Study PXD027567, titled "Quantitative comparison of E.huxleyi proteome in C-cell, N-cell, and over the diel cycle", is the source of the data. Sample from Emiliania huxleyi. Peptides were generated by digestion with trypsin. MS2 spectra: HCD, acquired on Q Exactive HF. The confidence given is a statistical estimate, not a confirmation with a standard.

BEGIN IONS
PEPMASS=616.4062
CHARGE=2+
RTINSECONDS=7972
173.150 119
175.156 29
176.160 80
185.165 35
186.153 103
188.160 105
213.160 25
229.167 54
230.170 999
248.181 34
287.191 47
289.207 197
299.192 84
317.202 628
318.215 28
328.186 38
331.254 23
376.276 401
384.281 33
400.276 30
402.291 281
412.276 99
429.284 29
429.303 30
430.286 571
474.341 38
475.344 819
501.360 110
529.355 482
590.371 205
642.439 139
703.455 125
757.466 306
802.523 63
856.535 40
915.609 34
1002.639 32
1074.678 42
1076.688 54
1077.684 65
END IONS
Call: [TMT6plex]-SIVIDVK[TMT6plex] - 0.99
Bonds covered: 6 of 6; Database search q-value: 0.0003; Protein: Actin depolymerizing factor ADF/cofilin (ADF, R1D9G4); Residues: 37-43
What each peak is: 185.165 (internal-IV-CO), 213.160 (internal-IV), 230.170 (intact tag), 289.207 (a1), 317.202 (b1), 328.186 (internal-VID), 376.276 (y1), 402.291 (a2), 412.276 (b2-H2O), 430.286 (b2), 475.344 (y2), 501.360 (a3), 529.355 (b3), 590.371 (y3), 642.439 (b4), 703.455 (y4), 757.466 (b5), 802.523 (y5), 856.535 (b6), 915.609 (y6)